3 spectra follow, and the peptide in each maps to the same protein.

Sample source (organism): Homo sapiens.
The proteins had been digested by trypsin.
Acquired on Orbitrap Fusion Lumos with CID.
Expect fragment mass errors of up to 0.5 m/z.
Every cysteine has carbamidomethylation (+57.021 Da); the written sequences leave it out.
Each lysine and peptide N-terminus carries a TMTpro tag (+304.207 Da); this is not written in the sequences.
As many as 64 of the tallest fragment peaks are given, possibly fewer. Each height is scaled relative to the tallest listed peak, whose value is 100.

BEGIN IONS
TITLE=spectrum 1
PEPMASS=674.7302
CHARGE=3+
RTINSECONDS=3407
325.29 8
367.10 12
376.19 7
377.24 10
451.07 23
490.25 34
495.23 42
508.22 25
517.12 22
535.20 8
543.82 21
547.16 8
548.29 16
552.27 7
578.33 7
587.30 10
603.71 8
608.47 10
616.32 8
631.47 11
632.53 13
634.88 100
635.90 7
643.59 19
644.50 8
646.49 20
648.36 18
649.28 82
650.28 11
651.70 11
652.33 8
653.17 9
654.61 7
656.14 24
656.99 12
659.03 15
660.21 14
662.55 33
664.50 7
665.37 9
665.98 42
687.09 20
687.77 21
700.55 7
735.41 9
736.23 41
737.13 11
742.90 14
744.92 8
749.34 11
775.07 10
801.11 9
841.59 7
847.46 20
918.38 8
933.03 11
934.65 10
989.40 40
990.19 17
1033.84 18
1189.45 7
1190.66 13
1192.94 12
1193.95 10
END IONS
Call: STPLSQAPSLSPTK, probability 0.99
Peak identities: y3²⁺ = 325.29, y1 = 451.07, b7²⁺ = 495.23, y7²⁺ = 517.12, b8²⁺ or y8-H2O²⁺ = 543.82, y2 = 552.27, b9-H2O²⁺ = 578.33, b9²⁺ = 587.30, b10-H2O²⁺ = 634.88, b10²⁺ = 643.59, y3 = 649.28, y3 M+1 = 650.28, b11²⁺ = 687.77, y4 = 736.23, y4 M+1 = 737.13, b6 = 918.38, b7 = 989.40

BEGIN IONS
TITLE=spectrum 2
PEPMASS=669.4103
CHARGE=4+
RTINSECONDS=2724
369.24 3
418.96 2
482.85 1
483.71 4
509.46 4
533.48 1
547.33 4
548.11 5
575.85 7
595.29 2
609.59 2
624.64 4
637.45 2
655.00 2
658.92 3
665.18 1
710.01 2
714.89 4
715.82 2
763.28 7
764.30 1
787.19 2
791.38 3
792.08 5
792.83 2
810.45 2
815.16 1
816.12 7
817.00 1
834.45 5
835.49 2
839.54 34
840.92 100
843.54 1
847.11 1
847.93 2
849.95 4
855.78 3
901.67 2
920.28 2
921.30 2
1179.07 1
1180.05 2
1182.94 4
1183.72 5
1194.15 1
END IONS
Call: KVEQGPPGGIGTAAVRPK, probability 0.99
Peak identities: b1²⁺ = 369.24, b4²⁺ = 547.33, b5²⁺ = 575.85, b6²⁺ = 624.64, y13²⁺ = 763.28, y14²⁺ = 791.38, y15²⁺ = 855.78

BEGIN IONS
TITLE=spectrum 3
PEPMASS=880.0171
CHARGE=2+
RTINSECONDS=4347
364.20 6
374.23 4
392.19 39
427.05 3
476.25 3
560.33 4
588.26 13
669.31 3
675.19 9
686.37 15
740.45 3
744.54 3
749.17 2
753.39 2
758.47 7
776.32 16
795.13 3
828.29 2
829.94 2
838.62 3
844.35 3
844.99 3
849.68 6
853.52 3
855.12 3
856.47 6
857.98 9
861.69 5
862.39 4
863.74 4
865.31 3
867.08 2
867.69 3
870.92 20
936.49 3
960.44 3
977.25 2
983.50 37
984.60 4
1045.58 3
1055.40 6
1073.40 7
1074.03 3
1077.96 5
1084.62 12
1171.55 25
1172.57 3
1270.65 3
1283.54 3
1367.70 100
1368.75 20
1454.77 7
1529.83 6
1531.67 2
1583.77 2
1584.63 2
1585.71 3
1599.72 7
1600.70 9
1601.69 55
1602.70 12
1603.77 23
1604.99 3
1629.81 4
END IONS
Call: SPVSTPSLPISLTR, probability 0.99
Peak identities: a1 = 364.20, b1 = 392.19, y4 = 476.25, a3 = 560.33, b3 = 588.26, y6-NH3 = 669.31, b4 = 675.19, y6 = 686.37, b5-H2O = 758.47, b5 = 776.32, precursor-H2O²⁺ = 870.92, b7 = 960.44, y9 = 983.50, y9 M+1 = 984.60, a8 = 1045.58, b8 = 1073.40, y10 = 1084.62, y11 = 1171.55, y11 M+1 = 1172.57, y12 = 1270.65, b10 = 1283.54, y13 = 1367.70, y13 M+1 = 1368.75

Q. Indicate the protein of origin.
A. Muscular LMNA-interacting protein (MLIP, Q5VWP3).

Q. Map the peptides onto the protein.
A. KVEQGPPGGIGTAAVRPK (156-173), STPLSQAPSLSPTK (499-512), SPVSTPSLPISLTR (704-717).

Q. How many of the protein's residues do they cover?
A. Coverage: 46 of 993 residues, 5%.